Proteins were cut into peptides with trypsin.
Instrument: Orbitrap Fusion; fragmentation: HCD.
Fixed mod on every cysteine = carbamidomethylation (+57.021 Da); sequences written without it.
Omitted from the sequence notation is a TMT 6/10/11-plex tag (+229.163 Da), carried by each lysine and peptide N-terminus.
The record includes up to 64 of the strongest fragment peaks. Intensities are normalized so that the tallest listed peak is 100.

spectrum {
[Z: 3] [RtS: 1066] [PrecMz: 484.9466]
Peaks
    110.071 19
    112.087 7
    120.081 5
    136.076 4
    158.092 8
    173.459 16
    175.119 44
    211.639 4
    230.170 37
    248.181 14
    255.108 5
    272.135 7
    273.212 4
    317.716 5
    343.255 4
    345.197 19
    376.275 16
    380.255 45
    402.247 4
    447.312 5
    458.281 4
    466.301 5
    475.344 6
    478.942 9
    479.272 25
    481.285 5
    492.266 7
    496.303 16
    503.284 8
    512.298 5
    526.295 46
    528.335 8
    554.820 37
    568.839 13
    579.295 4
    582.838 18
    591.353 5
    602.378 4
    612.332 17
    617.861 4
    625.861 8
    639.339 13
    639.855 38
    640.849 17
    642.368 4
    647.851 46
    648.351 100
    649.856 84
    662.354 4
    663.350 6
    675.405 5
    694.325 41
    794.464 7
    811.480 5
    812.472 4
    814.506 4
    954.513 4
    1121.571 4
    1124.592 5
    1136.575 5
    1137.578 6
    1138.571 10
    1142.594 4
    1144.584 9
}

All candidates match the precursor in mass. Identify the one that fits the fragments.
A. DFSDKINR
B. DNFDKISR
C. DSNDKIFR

(A)
Matching b and y ions: 12 for A, 4 for B and 4 for C.

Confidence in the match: confident, 99%
Annotation:
- imm(R-NH3), 112.087
- imm(F), 120.081
- y1-NH3, 158.092
- y1, 175.119
- cleaved tag, 230.170
- y2-NH3, 272.135
- b1, 345.197
- y4++, 380.255
- y3, 402.247
- precursor-H2O+++, 478.942
- precursor-NH3+++, 479.272
- y6++, 481.285
- b2, 492.266
- b5++, 526.295
- y7++, 554.820
- b3, 579.295
- b6++, 582.838
- b7++, 639.855
- b4, 694.325